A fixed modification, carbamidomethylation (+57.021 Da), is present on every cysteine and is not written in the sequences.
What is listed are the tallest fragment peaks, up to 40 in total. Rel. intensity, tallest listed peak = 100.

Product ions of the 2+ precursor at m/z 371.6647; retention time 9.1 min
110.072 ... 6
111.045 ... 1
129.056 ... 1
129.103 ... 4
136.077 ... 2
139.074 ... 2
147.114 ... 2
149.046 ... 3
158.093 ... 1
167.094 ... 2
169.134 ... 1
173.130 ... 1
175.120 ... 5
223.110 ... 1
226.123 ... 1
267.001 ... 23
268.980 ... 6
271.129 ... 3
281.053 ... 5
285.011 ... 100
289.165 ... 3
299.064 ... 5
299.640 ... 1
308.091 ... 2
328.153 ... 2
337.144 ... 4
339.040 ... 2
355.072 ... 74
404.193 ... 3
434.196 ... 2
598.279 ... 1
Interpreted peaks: imm. H at 110.072; y1 at 175.120; y2 at 289.165; y4++ at 271.129; y3 at 404.193; y6++ at 328.153; y5++ at 299.640; y1-NH3 at 158.093; y5 at 598.279
Peptide: SGGHDNR
How sure: strong, 90%
Runners-up: none found
Chemical formula: C27H43N13O12
Mass error: -0.8 ppm
Cleavages seen: 6 of 6
Source protein: WD repeat-containing protein 43 (WDR43, Q15061)
Residues: 122-128
Organism: Homo sapiens
Termini: one end was not made by the enzyme

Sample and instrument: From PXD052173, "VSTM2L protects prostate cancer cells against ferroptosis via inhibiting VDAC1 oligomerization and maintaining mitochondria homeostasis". The sample was taken from Homo sapiens. Conditions of this sample: strain: LNCaP; material: cells; health: prostate cancer; genotype: overexpression of Flag-VDAC1; treatment: anti-Flag pull-down of VDAC1; extract: anti-Flag immunoprecipitate, gel bands. Proteins were cut into peptides with trypsin. Setup: Q Exactive HF, HCD.